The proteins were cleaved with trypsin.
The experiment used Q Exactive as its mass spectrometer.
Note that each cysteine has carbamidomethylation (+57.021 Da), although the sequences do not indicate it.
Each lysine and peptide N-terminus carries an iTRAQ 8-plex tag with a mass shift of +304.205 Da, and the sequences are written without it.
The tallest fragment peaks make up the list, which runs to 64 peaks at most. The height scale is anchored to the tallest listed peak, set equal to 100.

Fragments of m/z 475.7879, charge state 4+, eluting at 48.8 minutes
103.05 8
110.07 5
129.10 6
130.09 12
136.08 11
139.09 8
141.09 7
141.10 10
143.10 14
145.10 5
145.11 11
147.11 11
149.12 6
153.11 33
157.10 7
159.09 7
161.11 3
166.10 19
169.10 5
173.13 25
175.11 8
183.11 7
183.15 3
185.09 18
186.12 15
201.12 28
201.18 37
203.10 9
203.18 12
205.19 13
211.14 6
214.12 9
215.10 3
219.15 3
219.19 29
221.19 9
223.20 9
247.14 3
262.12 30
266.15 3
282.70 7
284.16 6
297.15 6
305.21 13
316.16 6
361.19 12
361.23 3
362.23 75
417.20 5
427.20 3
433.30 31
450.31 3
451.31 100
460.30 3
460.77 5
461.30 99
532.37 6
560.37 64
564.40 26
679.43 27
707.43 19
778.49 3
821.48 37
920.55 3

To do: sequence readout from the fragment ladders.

Precursor m/z 475.7879, charge 4+, neutral mass 1899.122 Da.

y series (read from the C-terminus; start 19.018, water plus a proton):
y1 451.31: +432.29 = K(+304.21)
y2 564.40: +113.09 = L/I
y3 679.43: +115.03 = D
y4 778.49: +99.06 = V
Step from the final y ion to the whole peptide (MH+): 1121.64 = an unassigned stretch

b series, N-terminal end first, starting from the mass of a proton (1.007):
b1 362.23: +361.22 = G with the terminal +304.21
b2 461.30: +99.07 = V
b3 560.37: +99.07 = V
b4 707.43: +147.06 = F
b5 821.48: +114.05 = N
b6 920.55: +99.07 = V

The complement of y 778.49 lies 202.10 from b 920.55: a gap that may be A + M, or T + T (this step gives no order)

Partial sequence: GVVFNV<gap 202.10>VDLK. Each L may be isoleucine.

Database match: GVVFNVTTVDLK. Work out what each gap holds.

TT weighs 202.095, for the gap of 202.10.
Whole peptide: calculated 1899.129 Da, measured 1899.122.

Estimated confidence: high, 99%
Fragment assignments: 451.31 (y(1)) | 564.40 (y(2)) | 282.70 (y(2)^2) | 679.43 (y(3)) | 778.49 (y(4)) | 362.23 (b(1)) | 461.30 (b(2)) | 560.37 (b(3)) | 707.43 (b(4)) | 821.48 (b(5)) | 920.55 (b(6)) | 433.30 (a(2)) | 532.37 (a(3)) | 173.13 (internal VT-28) | 175.11 (internal TT-28) | 183.11 (internal VT-18) | 185.09 (internal TT-18) | 186.12 (internal NV-28) | 201.12 (internal VT) | 203.10 (internal TT) | 214.12 (internal NV) | 215.10 (internal VD) | 219.15 (internal VF-28) | 247.14 (internal VF) | 262.12 (internal FN) | 361.19 (internal VFN) | 305.21 (cleaved tag)